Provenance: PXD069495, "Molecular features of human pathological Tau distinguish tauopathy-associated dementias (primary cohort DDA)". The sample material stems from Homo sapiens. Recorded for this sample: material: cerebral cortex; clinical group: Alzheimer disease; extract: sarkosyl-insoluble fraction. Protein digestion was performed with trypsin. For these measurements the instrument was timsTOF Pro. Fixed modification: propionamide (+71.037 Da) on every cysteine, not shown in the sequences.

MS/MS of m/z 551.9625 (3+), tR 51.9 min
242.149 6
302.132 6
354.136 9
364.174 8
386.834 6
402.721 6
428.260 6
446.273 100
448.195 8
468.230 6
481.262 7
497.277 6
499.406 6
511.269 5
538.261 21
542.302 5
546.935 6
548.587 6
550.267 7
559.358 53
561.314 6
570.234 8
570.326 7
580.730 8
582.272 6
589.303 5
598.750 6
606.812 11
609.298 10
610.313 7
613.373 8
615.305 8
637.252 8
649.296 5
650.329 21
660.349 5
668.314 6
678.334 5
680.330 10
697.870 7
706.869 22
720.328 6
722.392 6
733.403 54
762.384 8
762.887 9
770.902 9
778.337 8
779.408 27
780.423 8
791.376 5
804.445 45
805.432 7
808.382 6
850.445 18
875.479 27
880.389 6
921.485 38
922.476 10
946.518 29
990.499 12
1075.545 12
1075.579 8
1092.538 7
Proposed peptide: LQISHEAAACITGLR
Chance of being right: 0.99
Formula: C70H120N22O22S; Intensity explained: 61%; Bond coverage: 11 of 14; Protein's organism: Homo sapiens; Observed mass: 1652.866 Da; Order not fixed by the main ion series: T12-R15
What each peak is:
446.273 y4
559.358 y5 +I
733.403 y6 +C
804.445 y7 +A
402.721 y7++
875.479 y8 +A
946.518 y9 +A
1075.545 y10 +E
606.812 y11++ +H
650.329 y12++ +S
706.869 y13++ +I
770.902 y14++ +Q
242.149 b2 +LQ
779.408 b7
850.445 b8 +A
921.485 b9 +A
428.260 y4-H2O
697.870 y13-H2O++
561.314 b5-H2O
762.384 b7-NH3